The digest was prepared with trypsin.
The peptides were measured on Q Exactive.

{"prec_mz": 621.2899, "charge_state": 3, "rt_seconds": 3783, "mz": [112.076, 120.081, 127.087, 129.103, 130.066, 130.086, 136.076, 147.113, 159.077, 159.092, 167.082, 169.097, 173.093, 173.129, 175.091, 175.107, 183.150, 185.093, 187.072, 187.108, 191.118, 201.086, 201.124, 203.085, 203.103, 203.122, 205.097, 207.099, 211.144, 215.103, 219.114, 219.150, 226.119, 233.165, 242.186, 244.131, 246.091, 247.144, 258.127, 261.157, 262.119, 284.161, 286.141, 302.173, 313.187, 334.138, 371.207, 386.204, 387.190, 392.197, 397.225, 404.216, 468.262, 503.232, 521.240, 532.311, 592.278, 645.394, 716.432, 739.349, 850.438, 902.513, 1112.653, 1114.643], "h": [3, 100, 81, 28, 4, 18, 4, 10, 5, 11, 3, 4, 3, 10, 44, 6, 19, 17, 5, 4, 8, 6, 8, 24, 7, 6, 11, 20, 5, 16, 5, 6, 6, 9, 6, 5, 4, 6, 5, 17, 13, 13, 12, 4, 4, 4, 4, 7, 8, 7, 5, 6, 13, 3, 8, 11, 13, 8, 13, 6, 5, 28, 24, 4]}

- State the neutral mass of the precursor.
  1860.848 Da, i.e. (m/z − 1.00728) × 3.

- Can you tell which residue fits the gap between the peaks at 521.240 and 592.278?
  The gap equals 71.038 and corresponds to alanine (A), which has a residue mass of 71.037.

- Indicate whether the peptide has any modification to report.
  Modifications to report: none.

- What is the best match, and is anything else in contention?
  TTVFLSDMNNFAEMNK (0.99)

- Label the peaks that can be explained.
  {"147.113": "y_1", "261.157": "y_2", "392.197": "y_3", "521.240": "y_4", "592.278": "y_5", "739.349": "y_6", "203.103": "b_2", "302.173": "b_3", "129.103": "y_1-H2O", "130.086": "y_1-NH3", "244.131": "y_2-NH3", "503.232": "y_4-H2O", "185.093": "b_2-H2O", "284.161": "b_3-H2O", "175.107": "a_2", "120.081": "immonium F"}
Likely co-fragmented peptide: AMVDAFNPIWALKQEK (3+, m/z 621.00): b_2 203.085, y_3 404.216, y_4 532.311, y_5 645.394, y_6 716.432, y_7 902.513, y_9 1112.653